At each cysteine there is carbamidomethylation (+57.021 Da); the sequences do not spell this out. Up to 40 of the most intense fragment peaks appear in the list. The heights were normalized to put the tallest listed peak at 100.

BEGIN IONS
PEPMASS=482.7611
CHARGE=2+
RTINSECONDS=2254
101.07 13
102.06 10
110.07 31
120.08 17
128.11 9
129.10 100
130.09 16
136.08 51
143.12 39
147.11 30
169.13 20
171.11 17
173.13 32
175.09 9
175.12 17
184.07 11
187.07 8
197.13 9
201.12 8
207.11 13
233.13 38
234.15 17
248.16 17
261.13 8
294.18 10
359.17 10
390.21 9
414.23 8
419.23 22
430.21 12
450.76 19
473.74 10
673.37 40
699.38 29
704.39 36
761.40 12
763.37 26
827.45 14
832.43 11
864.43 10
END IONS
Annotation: 129.10 -> y1-H2O, 233.13 -> a2, 704.39 -> y6, 147.11 -> y1, 450.76 -> precursor-CH4SO(2+), 248.16 -> y2, 130.09 -> y1-NH3, 101.07 -> imm. Q, 197.13 -> b2-CH4SO, 261.13 -> b2
Top candidate: M[Oxidation]LSQQITK (about even)
Observed mass: 963.508 Da

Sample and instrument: The peptides come from proteins digested with trypsin. Ion dissociation was performed by HCD.